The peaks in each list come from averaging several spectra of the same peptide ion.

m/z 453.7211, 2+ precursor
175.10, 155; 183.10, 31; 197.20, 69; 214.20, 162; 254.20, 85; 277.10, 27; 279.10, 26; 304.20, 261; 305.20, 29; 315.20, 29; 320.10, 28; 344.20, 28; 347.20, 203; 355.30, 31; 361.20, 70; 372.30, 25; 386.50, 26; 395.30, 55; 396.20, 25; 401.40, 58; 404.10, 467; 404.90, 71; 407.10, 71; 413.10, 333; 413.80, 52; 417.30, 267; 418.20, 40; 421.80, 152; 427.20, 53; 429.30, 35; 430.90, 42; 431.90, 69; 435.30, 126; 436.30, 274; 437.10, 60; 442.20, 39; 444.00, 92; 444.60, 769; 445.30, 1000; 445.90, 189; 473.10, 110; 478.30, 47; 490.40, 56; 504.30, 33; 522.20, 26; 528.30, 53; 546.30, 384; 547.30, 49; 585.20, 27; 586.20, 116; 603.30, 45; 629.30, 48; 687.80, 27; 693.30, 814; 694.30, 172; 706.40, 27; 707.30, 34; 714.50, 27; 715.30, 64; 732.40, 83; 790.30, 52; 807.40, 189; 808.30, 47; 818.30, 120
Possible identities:
#1 VNM[+15.9949]ELER (prob. 99%)
Modified residues: oxidation on M3 | Cleavages seen: 6 of 6 | Organism: Schizosaccharomyces pombe | Order not fixed by the main ion series: none
Interpreted peaks:
* 693.30 = y(5)
* 444.60 = p-H2O++
* 404.10 = y(6)++
* 546.30 = y(4)
* 417.30 = y(3)
* 304.20 = y(2)
* 347.20 = y(5)++
* 807.40 = y(6)
* 694.30 = y(5) isotope
* 214.20 = b(2)
* 175.10 = y(1)
* 586.20 = b(5)-NH3
* 732.40 = b(6)
* 361.20 = b(3)
* 197.20 = b(2)-NH3
* 715.30 = b(6)-NH3
* 528.30 = y(4)-H2O
* 547.30 = y(4) isotope
* 808.30 = y(6) isotope
* 603.30 = b(5)
* 418.20 = y(3) isotope
* 344.20 = b(3)-NH3

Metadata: Derived from Schizosaccharomyces pombe. The data were collected using CID fragmentation. The fragment scans are low resolution (about ±0.5 m/z).